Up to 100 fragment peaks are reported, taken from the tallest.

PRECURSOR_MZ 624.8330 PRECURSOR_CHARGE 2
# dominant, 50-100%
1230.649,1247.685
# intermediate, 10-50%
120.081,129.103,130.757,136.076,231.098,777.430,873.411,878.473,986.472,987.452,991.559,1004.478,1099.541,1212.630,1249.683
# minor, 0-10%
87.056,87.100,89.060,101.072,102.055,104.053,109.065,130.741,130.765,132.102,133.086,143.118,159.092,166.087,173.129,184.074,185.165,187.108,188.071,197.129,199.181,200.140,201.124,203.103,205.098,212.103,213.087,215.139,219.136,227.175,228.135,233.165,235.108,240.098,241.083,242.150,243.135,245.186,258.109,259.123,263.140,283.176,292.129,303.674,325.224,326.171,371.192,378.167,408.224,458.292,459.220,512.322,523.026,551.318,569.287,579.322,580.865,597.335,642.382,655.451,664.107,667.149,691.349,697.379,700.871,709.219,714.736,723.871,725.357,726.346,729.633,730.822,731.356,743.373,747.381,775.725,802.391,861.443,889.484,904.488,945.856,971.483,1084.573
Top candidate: QEITRDFNLL (confidence 99%)
Elemental formula: C55H89N15O18; Calculated mass: 1247.6510 Da; Backbone bonds with an ion: 6 of 9; From protein: Cytokine-like protein 1 (CYTL1, Q9NRR1); Protein positions: 36-45; Residues the ladder does not order: Q1-E2, R5-D6, F7-N8
Fragment annotation: 132.102: y1, 245.186: y2, 777.430: y6, 878.473: y7, 991.559: y8, 258.109: b2, 371.192: b3, 743.373: b6, 1004.478: b8, 227.175: y2-H2O, 861.443: y7-NH3, 240.098: b2-H2O, 241.083: b2-NH3, 725.357: b6-H2O, 726.346: b6-NH3, 873.411: b7-NH3, 986.472: b8-H2O, 987.452: b8-NH3, 101.072: a1, 87.056: Imm-N, 102.055: Imm-E, 120.081: Imm-F

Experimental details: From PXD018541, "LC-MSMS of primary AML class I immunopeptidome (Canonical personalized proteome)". Organism(s): Homo sapiens. Experimental condition: material: xenograft tumor from NSG mouse; clinical group: acute myeloid leukemia; extract: MHC class I peptides. Keep in mind that nobody digested this sample with a protease before measuring it. The data come from Q Exactive HF.